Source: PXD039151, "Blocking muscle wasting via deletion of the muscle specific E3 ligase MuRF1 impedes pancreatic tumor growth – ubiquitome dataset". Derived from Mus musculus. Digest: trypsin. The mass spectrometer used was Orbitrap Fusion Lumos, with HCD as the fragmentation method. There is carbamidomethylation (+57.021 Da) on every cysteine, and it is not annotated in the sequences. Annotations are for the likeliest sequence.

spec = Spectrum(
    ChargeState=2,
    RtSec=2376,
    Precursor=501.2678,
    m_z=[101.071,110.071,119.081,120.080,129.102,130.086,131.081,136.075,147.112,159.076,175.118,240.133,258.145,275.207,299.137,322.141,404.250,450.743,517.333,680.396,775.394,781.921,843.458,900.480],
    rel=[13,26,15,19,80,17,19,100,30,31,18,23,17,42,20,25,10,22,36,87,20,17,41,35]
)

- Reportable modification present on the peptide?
  Negative.

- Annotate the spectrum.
  147.112 → y1 +K
275.207 → y2 +K
404.250 → y3 +E
517.333 → y4 +L
680.396 → y5 +Y
843.458 → y6 +Y
900.480 → y7 +G
450.743 → y7(2+)
159.076 → b2 +TG
322.141 → b3 +Y
129.102 → y1-18
130.086 → y1-17
131.081 → a2
240.133 → int(EK-18)
258.145 → int(EK)
136.075 → imm Y

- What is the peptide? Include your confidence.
  TGYYLEKK
P(correct): 99%

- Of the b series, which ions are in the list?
  b2 and b3.

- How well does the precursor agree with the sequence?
  The computed m/z is 501.2687; the error is therefore -1.9 ppm.

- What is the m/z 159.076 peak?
  m/z 159.076 is identified as b2, representing the first 2 residues (TG), charge 1+.